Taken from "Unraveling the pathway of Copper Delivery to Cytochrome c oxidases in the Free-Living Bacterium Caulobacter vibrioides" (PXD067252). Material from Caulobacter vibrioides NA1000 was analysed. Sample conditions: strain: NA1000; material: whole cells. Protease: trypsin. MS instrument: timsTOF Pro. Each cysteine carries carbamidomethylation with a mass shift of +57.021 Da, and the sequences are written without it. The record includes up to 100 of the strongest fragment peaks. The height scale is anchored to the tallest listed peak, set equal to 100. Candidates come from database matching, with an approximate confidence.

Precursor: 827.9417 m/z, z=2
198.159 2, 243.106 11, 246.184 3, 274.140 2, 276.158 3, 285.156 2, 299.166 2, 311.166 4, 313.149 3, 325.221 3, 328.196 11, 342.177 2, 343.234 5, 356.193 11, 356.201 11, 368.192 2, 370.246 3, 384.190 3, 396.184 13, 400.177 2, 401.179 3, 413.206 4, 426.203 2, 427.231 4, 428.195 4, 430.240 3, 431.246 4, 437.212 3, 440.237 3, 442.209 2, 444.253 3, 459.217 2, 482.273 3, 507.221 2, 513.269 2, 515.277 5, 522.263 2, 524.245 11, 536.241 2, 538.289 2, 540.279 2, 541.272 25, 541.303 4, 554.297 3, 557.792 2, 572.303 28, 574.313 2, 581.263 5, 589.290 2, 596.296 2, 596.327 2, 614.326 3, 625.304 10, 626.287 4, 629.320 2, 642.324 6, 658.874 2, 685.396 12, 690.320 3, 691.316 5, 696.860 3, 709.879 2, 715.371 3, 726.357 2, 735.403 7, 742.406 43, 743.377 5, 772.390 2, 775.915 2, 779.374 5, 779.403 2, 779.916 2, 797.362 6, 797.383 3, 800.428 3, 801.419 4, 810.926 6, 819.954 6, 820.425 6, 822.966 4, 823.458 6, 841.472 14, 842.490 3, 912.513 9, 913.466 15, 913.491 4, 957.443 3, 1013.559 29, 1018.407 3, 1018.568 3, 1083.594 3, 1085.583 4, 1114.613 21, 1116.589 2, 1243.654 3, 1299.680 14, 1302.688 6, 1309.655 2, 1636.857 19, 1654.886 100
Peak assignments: 246.184 is y2+ | 343.234 is y3+ | 515.277 is y5+ | 572.303 is y6+ | 685.396 is y7+ | 742.406 is y8+ | 841.472 is y9+ | 912.513 is y10+ | 1013.559 is y11+ | 1114.613 is y12+ | 1299.680 is y14+ | 735.403 is y16++ | 243.106 is b3+ | 356.193 is b4+ | 413.206 is b5+ | 541.272 is b6+ | 642.324 is b7+ | 743.377 is b8+ | 913.466 is b10+ | 1083.594 is b12+ | 325.221 is y3-H2O+ | 554.297 is y6-H2O+ | 823.458 is y9-H2O+ | 396.184 is b5-NH3+ | 524.245 is b6-NH3+ | 625.304 is b7-NH3+ | 797.383 is b9-NH3+ | 328.196 is a4+ | 614.326 is a7+ | 715.371 is a8+ | 274.140 is TTA internal | 285.156 is GIGG internal
Candidates, best first:
- NAGLGQTTAVGIGGDPVK (99%)
Formula: C70H119N21O25
Error: +0.2 ppm
Share of listed intensity explained: 51%
Backbone bonds with an ion: 14 of 17
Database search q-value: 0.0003
Protein match: Succinate--CoA ligase [ADP-forming] subunit alpha (sucD, A0A0H3C3C4)
Position in protein: 167-184
Observed mass: 1653.869 Da
Specificity: one end was not made by the enzyme
Order not fixed by the main ion series: N1-A2, G14-D15, V17-K18